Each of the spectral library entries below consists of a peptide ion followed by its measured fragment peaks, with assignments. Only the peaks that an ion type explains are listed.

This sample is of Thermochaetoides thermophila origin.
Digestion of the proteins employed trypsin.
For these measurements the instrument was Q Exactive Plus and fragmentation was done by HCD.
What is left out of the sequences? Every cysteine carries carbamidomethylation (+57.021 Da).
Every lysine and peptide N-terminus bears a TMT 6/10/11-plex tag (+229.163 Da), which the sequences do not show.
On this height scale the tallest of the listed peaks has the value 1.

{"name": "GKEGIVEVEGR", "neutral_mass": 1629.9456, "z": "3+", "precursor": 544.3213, "productMz": [158.092,175.119,215.113,230.169,232.140,387.249,415.760,460.251,472.301,521.835,538.322,586.357,589.292,635.892,688.361,700.413,728.917,858.466], "intensity": [0.14,0.38,0.10,0.31,0.71,0.17,0.13,0.20,0.35,0.36,0.14,1.00,0.11,0.37,0.17,0.74,0.17,0.21], "ann": ["y1-NH3","y1","y2-NH3","tag ion","y2","b3²⁺","b4²⁺","y4","b5²⁺","b6²⁺","prec-H2O³⁺","b7²⁺","y5","b8²⁺","y6","b9²⁺","b10²⁺","y8"]}
ID confidence: 99%

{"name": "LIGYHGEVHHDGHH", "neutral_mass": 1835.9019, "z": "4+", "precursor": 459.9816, "productMz": [110.071,136.075,156.076,167.092,195.087,230.170,275.124,301.625,310.113,315.258,343.253,350.156,407.244,423.198,435.755,447.172,456.337,465.183,500.275,512.719,513.359,549.809,584.233,602.242,618.339,648.427,676.422,813.482,999.545,1098.612], "intensity": [1.00,0.11,0.37,0.03,0.04,0.08,0.04,0.06,0.06,0.02,0.08,0.08,0.06,0.04,0.12,0.07,0.05,0.13,0.20,0.04,0.25,0.07,0.03,0.05,0.07,0.11,0.26,0.02,0.07,0.06], "ann": ["H immonium","Y immonium","y1","int HG-CO","int HG","tag ion","y2-H2O","y5²⁺","int HDG","a1","b1","y3","b5²⁺","int HGEV","b6²⁺","y4-H2O","b2","y4","b7²⁺","y9²⁺","b3","b8²⁺","y5-H2O","y5","b9²⁺","a4","b4","b5","b7","b8"]}
ID confidence: 99%

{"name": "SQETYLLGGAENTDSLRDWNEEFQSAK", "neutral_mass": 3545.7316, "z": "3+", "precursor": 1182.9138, "productMz": [230.169,317.201,376.275,445.260,447.311,534.344,546.307,574.302,662.402,675.349,809.467,810.421,838.410,919.963,938.510,951.495,1064.575,1067.549,1085.022,1090.539,1121.595,1176.917,1177.244,1178.619,1185.064,1185.565,1213.570,1242.079,1249.659,1298.624,1305.114,1355.160,1367.680,1369.636,1436.695,1482.701,1487.226,1550.720,1551.735,1586.250,1708.823], "intensity": [0.40,0.10,0.25,0.11,0.12,0.22,0.08,0.20,0.14,0.23,0.17,0.07,0.29,0.78,0.12,0.36,0.22,0.05,0.14,0.18,0.12,0.30,1.00,0.06,0.05,0.09,0.12,0.43,0.08,0.25,0.13,0.17,0.14,0.09,0.10,0.05,0.12,0.05,0.06,0.07,0.11], "ann": ["tag ion","b1","y1","b2","y2","y3","a3","b3","y4","b4","y5","a5","b5","y13²⁺","y6","b6","b7","y7","y16²⁺","b18²⁺","b8","prec-H2O³⁺","prec-NH3³⁺","b9","y18²⁺","y18²⁺ iso1","y19²⁺","y20²⁺","b10","y21²⁺","b21²⁺","y22²⁺","y9","b22²⁺","y23²⁺","y10","y24²⁺","b25²⁺","y25²⁺","b26²⁺","b14"]}
ID confidence: 99%

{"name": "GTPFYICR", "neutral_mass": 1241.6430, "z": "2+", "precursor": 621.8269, "productMz": [112.086,120.080,133.043,136.075,158.092,175.118,230.169,245.127,259.195,287.191,318.122,335.148,360.243,388.238,408.190,431.205,448.233,604.363,611.297,612.822,632.359,758.364,767.427,795.422,838.387,855.416,880.512,908.506,956.461], "intensity": [0.08,0.07,0.13,0.38,0.07,0.56,0.53,0.06,0.06,0.17,0.34,0.07,0.25,0.45,0.10,0.09,0.07,0.12,0.05,0.19,0.68,0.09,0.32,1.00,0.07,0.66,0.10,0.37,0.11], "ann": ["R-NH3 immonium","F immonium","C(cam) immonium","Y immonium","y1-NH3","y1","tag ion","int PF","a1","b1","y2-NH3","y2","a2","b2","int PFY","y3-NH3","y3","a4","y4","prec-H2O²⁺","b4","y5","a5","b5","y6-NH3","y6","a6","b6","y7"]}
ID confidence: 99%